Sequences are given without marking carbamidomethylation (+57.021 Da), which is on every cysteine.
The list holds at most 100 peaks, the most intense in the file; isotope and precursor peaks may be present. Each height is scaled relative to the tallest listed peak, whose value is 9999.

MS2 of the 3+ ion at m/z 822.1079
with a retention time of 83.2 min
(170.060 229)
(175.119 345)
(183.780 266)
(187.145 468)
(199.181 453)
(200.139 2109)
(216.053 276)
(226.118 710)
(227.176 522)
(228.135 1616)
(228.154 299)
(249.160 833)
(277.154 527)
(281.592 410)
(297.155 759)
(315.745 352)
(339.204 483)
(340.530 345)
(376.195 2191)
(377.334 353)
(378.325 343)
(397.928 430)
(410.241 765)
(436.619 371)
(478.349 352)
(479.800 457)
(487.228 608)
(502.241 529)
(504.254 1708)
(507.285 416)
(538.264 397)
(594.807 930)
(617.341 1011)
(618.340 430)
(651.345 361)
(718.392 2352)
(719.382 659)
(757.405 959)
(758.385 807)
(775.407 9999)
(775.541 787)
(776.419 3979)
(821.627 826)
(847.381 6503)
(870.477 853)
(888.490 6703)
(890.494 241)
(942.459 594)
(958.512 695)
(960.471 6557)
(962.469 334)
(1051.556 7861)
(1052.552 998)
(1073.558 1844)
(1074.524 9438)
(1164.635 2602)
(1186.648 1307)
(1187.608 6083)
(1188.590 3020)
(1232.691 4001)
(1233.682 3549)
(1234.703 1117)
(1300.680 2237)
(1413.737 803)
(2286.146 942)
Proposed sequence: NIPKEYEEALILYLGTLQGGSR
Probability correct: 0.99
Modified residues: none; Calculated mass: 2463.3009 Da; Mass error: +0.4 ppm; Explained intensity: 57%; Cleavages seen: 13 of 21; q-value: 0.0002; Protein: WKF domain-containing protein (CAALFM_C307600WA, Q5ADW1); Residues: 110-131; Species: Candida albicans; Precursor neutral mass: 2463.302 Da
Assignments:
| m/z | ion |
|---|---|
| 175.119 | y1 |
| 199.181 | int. LI-CO |
| 200.139 | a2 |
| 227.176 | int. LI |
| 228.135 | b2 |
| 249.160 | int. LY-CO |
| 277.154 | int. LY |
| 376.195 | y4 |
| 487.228 | y5-NH3 |
| 502.241 | b8^2 |
| 504.254 | y5 |
| 617.341 | y6 |
| 618.340 | y6+i |
| 718.392 | y7 |
| 757.405 | y8-H2O |
| 758.385 | y8-NH3 |
| 775.407 | y8 |
| 870.477 | y9-H2O |
| 888.490 | y9 |
| 1051.556 | y10 |
| 1052.552 | y10+i |
| 1074.524 | b9 |
| 1164.635 | y11 |
| 1187.608 | b10 |
| 1300.680 | b11 |

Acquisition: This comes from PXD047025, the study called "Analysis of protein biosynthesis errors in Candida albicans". Organism: Candida albicans. The sample: strain: T0; genotype: wild type; material: cells; medium: YPD; time: exponential phase (OD 1.0-1.5). Proteolysis was carried out with trypsin. MS/MS acquired on Q Exactive.